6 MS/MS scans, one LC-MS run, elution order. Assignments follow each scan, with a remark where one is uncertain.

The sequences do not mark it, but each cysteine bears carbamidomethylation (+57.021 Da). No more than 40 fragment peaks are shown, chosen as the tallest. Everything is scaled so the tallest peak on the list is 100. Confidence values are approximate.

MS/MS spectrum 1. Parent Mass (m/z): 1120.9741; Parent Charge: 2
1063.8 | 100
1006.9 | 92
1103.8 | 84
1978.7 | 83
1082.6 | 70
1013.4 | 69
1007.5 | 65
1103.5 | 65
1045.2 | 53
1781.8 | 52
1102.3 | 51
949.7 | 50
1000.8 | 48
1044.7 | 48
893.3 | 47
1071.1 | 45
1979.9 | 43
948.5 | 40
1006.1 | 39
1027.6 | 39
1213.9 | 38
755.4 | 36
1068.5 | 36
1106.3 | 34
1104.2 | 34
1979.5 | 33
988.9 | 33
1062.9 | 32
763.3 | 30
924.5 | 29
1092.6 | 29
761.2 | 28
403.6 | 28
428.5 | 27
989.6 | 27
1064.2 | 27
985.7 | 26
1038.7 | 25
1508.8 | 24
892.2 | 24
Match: QSSGEEDSEQSEGKTSDVDAR (0.90)
Mods: none | Formula: C85H137N27O44 | Theoretical neutral mass: 2239.9313 Da | Error: +1.1 ppm | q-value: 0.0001
Marked peaks: 763.3 -> y(7), 948.5 -> y(9), 989.6 -> b(19)-H2O 2+, 1013.4 -> y(19) 2+, 1508.8 -> y(14), 1781.8 -> b(17)

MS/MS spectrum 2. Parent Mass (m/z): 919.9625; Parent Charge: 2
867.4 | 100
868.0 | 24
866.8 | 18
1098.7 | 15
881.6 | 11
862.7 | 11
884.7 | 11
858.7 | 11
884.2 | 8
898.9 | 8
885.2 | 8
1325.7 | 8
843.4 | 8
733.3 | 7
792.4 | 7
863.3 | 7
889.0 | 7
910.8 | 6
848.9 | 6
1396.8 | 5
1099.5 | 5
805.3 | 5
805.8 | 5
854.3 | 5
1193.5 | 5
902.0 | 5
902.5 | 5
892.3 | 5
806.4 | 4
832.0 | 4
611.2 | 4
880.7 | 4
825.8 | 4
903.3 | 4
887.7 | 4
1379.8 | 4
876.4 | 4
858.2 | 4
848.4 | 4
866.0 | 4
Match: ISELANISYDSANDKAK (0.90)
Mods: none | Formula: C78H127N21O30 | Theoretical neutral mass: 1837.9058 Da | Error: +2.5 ppm | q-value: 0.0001
Marked peaks: 611.2 -> b(6)-NH3, 733.3 -> y(7), 848.4 -> y(8), 1098.7 -> y(10), 1325.7 -> y(12), 1379.8 -> y(13)-NH3, 1396.8 -> y(13)

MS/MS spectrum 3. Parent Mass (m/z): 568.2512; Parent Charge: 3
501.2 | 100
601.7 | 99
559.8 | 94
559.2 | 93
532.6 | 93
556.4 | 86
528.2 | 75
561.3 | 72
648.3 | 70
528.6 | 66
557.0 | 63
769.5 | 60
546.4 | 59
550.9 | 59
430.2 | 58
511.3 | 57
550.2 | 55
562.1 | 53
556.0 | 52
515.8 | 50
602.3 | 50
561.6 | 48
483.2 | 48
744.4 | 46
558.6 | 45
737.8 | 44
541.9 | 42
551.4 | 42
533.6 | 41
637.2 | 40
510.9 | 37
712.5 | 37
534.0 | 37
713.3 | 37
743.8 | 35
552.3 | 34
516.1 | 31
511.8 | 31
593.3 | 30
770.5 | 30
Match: SEAAAAFGNDGCYLEK (0.90)
Mods: only the fixed ones | Formula: C72H107N19O27S | Theoretical neutral mass: 1701.7305 Da | Error: +0.8 ppm | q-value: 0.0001
Marked peaks: 430.2 -> b(5), 501.2 -> b(6), 528.2 -> y(9) 2+, 601.7 -> y(10) 2+, 637.2 -> y(11) 2+, 648.3 -> b(7), 712.5 -> y(5), 743.8 -> y(14) 2+, 769.5 -> y(6), 770.5 -> y(6) 13C

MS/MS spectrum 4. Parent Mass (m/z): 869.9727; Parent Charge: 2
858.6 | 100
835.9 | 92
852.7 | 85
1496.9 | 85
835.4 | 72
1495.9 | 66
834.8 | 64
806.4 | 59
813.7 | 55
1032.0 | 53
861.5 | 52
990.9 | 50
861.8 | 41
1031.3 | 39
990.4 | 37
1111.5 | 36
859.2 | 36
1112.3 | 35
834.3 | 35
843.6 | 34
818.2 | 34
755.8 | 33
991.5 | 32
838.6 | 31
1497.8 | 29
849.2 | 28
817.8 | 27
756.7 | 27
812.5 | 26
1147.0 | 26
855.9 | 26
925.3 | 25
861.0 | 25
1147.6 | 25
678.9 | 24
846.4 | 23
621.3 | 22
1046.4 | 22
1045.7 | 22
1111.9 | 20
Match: KSDNTKFYEILGVPK (0.55); PTNPEAPVLLDRM(+15.99)LR isolated at M+1 (0.10)
Different peptides fit this precursor.
Marked peaks for the leading candidate: 806.4 -> y(14) 2+, 861.0 -> precursor-H2O 2+, 1495.9 -> b(13)

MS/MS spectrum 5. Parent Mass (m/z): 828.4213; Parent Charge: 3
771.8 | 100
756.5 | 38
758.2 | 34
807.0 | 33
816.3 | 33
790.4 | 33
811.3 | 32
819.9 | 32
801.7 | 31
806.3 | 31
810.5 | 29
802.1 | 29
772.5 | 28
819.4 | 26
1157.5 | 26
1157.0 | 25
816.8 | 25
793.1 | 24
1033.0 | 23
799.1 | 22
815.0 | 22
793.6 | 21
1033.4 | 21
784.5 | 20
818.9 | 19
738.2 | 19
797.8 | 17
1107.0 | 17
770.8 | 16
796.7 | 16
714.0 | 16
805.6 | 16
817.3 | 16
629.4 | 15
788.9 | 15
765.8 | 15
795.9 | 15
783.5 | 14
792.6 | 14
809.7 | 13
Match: AVTFSDLHTEEGVKSVEEHLAGK (0.90)
Mods: none | Formula: C108H171N29O38 | Theoretical neutral mass: 2482.2340 Da | Error: +3.3 ppm | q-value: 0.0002
Marked peaks: 756.5 -> y(14) 2+, 758.2 -> b(14) 2+, 771.8 -> y(21) 3+, 783.5 -> y(7), 792.6 -> b(15)-H2O 2+, 801.7 -> b(15) 2+, 807.0 -> y(15) 2+, 1033.0 -> y(19) 2+, 1107.0 -> y(20) 2+, 1157.5 -> y(21) 2+

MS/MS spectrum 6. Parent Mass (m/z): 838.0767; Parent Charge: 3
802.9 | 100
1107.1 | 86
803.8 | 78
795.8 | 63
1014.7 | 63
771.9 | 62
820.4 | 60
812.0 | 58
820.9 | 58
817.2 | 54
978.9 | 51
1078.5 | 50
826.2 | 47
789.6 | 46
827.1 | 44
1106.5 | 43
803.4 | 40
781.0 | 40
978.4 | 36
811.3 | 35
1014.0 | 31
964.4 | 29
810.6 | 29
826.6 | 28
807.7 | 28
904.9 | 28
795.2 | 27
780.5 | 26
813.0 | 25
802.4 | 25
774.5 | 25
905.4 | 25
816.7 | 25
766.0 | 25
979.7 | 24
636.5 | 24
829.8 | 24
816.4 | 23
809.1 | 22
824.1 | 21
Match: AGATGQAFTFFGDQDSKHASDLIK (0.90)
Mods: none | Formula: C111H166N30O37 | Theoretical neutral mass: 2511.2030 Da | Error: +2.1 ppm | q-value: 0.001
Marked peaks: 636.5 -> b(13) 2+, 781.0 -> y(14) 2+, 904.9 -> y(16) 2+, 978.9 -> y(17) 2+, 1014.0 -> y(18) 2+, 1078.5 -> y(19) 2+, 1106.5 -> y(20) 2+

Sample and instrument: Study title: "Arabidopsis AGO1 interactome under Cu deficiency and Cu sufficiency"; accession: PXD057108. Organism of origin: Arabidopsis thaliana. The study searches for proteins interacting with ARGONAUTE 1 (AGO1) in Arabidopsis seedlings grown under copper deficiency or copper sufficiency. Twin-Strep-tagged AGO1 complexes from independent transgenic lines were affinity purified and identified by tandem MS, with a TST-GFP line as a control for nonspecific binding. Conditions of this sample: strain: Col-0; material: seedlings; time: 12 days growth; extract: Strep-Tactin affinity purification of TST-AGO1 complexes. Digest: trypsin. MS instrument: Orbitrap Fusion | fragmentation: CID. Expect fragment mass errors of up to 0.5 m/z.